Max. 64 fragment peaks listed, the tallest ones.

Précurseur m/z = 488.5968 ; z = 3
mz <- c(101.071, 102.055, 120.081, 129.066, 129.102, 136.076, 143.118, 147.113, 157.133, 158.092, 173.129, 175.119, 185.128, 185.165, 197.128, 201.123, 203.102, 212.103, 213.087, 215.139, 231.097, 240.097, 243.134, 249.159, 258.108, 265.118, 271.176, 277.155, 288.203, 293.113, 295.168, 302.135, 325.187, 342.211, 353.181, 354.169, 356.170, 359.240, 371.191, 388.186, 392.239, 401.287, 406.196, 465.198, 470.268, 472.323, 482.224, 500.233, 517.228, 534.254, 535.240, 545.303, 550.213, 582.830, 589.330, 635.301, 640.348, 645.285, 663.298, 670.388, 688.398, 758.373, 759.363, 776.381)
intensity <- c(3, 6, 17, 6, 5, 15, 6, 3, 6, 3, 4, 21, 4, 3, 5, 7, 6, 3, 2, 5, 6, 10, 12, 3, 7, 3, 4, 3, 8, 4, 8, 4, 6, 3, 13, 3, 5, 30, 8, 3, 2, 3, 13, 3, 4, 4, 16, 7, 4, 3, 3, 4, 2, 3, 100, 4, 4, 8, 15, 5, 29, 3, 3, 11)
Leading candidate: EQIEYLVTEAIR (secure)
Modifications: none
Share of listed intensity explained: 83%
Bond coverage: 9 of 11
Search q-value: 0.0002
Observed mass: 1462.769 Da
Marked peaks: 175.119 [y1], 288.203 [y2], 359.240 [y3], 589.330 [y5], 295.168 [y5^2+], 688.398 [y6], 258.108 [b2], 371.191 [b3], 500.233 [b4], 663.298 [b5], 776.381 [b6], 158.092 [y1-17], 271.176 [y2-17], 342.211 [y3-17], 470.268 [y4-18], 670.388 [y6-18], 392.239 [y7-18^2+], 240.097 [b2-18], 353.181 [b3-18], 354.169 [b3-17], 482.224 [b4-18], 645.285 [b5-18], 758.373 [b6-18], 102.055 [a1], 635.301 [a5], 157.133 [internal AI-28], 173.129 [internal VT-28], 185.128 [internal AI], 201.123 [internal VT], 203.102 [internal TE-28], 213.087 [internal TE-18], 215.139 [internal IE-28], 231.097 [internal TE], 243.134 [internal IE], 249.159 [internal YL-28], 265.118 [internal EY-28], 277.155 [internal YL], 293.113 [internal EY], 302.135 [internal TEA], 388.186 [internal IEY-18], 406.196 [internal IEY], 534.254 [internal QIEY], 101.071 [immonium Q], 136.076 [immonium Y]

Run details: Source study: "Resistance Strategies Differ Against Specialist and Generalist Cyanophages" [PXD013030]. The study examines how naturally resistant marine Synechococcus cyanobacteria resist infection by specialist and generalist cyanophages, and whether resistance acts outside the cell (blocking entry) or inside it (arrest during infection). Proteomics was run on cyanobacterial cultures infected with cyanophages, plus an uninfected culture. Conditions of this sample: organism: Synechococcus; treatment: uninfected. Proteins were digested with trypsin. The peptide ions were fragmented by HCD; the mass spectrometer was Q Exactive.